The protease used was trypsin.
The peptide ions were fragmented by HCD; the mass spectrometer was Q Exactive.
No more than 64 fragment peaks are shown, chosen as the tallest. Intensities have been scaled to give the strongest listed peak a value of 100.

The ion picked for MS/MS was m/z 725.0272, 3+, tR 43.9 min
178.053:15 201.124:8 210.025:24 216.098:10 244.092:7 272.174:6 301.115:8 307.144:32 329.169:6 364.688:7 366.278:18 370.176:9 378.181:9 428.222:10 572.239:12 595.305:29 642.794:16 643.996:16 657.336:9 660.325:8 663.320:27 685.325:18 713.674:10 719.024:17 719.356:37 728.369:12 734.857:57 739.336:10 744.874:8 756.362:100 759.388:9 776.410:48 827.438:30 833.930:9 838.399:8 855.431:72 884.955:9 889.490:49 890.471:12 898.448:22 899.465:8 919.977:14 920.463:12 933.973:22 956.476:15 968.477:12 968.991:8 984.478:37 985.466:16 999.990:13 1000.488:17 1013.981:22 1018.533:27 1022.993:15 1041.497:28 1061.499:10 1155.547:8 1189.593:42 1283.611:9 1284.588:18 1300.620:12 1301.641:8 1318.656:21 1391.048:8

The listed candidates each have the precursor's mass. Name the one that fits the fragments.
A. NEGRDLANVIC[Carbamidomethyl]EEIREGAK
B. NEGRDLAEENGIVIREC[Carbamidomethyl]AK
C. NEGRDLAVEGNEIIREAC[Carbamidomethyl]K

C fits best.

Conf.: 0.99
Matched peaks:
| m/z | ion |
|---|---|
| 216.098 | a2 |
| 244.092 | b2 |
| 301.115 | b3 |
| 307.144 | y2 |
| 370.176 | b7-17(2+) |
| 378.181 | y3 |
| 428.222 | b8(2+) |
| 572.239 | b5 |
| 595.305 | y10(2+) |
| 642.794 | b12(2+) |
| 643.996 | y17(3+) |
| 657.336 | a6 |
| 663.320 | y5 |
| 685.325 | b6 |
| 719.024 | parent-18(3+) |
| 719.356 | parent-17(3+) |
| 728.369 | a7 |
| 739.336 | b7-17 |
| 744.874 | y13(2+) |
| 756.362 | b7 |
| 759.388 | y6-17 |
| 776.410 | y6 |
| 827.438 | a8 |
| 833.930 | b15(2+) |
| 838.399 | b8-17 |
| 855.431 | b8 |
| 889.490 | y7 |
| 898.448 | b16(2+) |
| 933.973 | b17(2+) |
| 956.476 | y17-18(2+) |
| 984.478 | b9 |
| 1013.981 | b18(2+) |
| 1018.533 | y8 |
| 1041.497 | b10 |
| 1155.547 | b11 |
| 1189.593 | y10 |
| 1284.588 | b12 |
| 1300.620 | y11-18 |
| 1318.656 | y11 |